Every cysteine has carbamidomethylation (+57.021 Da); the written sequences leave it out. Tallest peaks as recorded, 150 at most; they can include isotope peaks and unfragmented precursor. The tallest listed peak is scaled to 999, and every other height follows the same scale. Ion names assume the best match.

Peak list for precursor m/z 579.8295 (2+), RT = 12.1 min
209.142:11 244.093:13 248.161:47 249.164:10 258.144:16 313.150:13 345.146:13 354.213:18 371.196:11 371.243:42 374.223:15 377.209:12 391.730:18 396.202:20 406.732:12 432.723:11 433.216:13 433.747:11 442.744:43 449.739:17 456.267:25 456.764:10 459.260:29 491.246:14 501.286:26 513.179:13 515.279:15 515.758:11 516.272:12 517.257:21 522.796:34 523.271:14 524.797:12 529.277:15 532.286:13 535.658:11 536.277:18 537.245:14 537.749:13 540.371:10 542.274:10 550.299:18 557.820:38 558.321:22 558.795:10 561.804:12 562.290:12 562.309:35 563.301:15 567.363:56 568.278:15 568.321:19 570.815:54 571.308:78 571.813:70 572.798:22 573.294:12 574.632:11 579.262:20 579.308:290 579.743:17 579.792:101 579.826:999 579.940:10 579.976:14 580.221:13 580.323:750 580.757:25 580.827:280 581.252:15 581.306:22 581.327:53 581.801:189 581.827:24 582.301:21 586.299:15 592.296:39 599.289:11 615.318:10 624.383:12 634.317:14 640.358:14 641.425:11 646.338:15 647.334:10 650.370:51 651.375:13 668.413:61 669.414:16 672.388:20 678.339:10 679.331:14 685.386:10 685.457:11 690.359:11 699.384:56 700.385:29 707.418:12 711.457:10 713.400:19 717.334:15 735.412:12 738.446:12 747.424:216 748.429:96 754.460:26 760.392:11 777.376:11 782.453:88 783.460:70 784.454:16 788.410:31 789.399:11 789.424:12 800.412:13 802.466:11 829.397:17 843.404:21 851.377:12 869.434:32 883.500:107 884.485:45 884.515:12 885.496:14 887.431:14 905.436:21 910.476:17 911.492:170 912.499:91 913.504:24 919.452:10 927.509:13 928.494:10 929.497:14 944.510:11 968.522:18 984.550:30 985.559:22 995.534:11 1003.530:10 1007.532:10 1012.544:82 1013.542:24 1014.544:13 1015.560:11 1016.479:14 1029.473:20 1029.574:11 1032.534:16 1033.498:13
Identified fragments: [(248.161, "y2 +TK"), (491.246, "y4 +NE"), (592.296, "y5 +T"), (788.410, "y7 +PV"), (944.510, "y8 +R"), (371.243, "b3 +TIR"), (567.363, "b5 +PV"), (668.413, "b6 +T"), (782.453, "b7 +N"), (391.730, "b7++"), (911.492, "b8 +E"), (1012.544, "b9 +T"), (354.213, "b3-NH3"), (754.460, "a7"), (883.500, "a8"), (984.550, "a9"), (579.826, "p++"), (249.164, "y2 M+1"), (669.414, "b6 M+1"), (783.460, "b7 M+1"), (912.499, "b8 M+1"), (913.504, "b8 M+2"), (985.559, "a9 M+1"), (1013.542, "b9 M+1"), (1014.544, "b9 M+2")]
Putative peptide: TIRPVTNETK (very strong, 99%)
Modified residues: none
Precursor error: +3.5 ppm
Bond coverage: 7 of 9
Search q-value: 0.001
Neutral mass: 1157.644 Da
Residues whose order the peaks leave open: T1-I2, P4-V5

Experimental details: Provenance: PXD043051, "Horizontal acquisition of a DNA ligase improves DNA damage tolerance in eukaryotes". Species sampled: Adineta vaga. Sample conditions: material: whole animal soluble protein extract. Proteolysis was carried out with trypsin. Instrument: timsTOF Pro.